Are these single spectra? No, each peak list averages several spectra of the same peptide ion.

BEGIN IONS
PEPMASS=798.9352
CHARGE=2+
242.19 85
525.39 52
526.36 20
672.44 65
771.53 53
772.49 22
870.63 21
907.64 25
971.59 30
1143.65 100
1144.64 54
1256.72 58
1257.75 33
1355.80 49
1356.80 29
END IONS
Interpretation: QIVIGDTVVFTYNK
Est. probability: 0.99
Next best: none close
Modified residues: none; Chemical formula: C74H117N17O22; Share of listed intensity explained: 100%; Cleavages seen: 8 of 13
Peak annotations: y4 525.39 | y5 +F 672.44 | y6 +V 771.53 | y7 +V 870.63 | y8 +T 971.59 | y10 +GD 1143.65 | y11 +I 1256.72 | y12 +V 1355.80 | b2 +QI 242.19 | b9-H2O 907.64 | y4 isotope 526.36 | y6 isotope 772.49 | y10 isotope 1144.64 | y11 isotope 1257.75 | y12 isotope 1356.80

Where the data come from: Sample species: Zea mays. The method of fragmentation was HCD. Fragment masses are of low resolution, good to about 0.5 m/z.